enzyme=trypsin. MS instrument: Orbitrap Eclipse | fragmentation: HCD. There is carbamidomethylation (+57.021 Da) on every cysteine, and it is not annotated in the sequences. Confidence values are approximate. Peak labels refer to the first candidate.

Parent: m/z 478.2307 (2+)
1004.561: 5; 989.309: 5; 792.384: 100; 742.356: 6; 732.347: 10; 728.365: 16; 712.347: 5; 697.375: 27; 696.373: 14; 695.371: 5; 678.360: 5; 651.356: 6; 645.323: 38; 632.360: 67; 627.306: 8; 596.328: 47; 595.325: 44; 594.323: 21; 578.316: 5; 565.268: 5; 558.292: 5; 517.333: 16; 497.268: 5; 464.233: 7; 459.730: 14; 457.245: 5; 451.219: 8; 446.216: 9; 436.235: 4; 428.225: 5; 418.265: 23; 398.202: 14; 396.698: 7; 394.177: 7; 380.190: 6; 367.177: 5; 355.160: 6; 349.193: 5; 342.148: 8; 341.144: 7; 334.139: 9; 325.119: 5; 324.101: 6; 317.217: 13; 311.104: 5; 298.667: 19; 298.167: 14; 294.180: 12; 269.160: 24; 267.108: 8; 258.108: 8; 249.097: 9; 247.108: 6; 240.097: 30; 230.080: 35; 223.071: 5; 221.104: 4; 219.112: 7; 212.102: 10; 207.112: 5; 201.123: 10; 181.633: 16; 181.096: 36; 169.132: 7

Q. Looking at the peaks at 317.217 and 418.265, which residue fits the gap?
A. The gap is 101.048, which matches threonine (T), residue mass 101.048.

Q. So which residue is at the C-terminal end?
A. Lysine, symbol K.

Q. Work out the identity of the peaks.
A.
- y3 +GLK, 317.217
- y4 +T, 418.265
- y5 +V, 517.333
- y6 +D, 632.360
- y7 +C, 792.384
- y7^2+, 396.698
- b2 +YC, 324.101
- y4-17^2+, 201.123

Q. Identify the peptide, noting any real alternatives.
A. YCDVTGLK 99%

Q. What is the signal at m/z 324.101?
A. At m/z 324.101 the ion is b2, which denotes the first 2 residues (YC), charge 1+.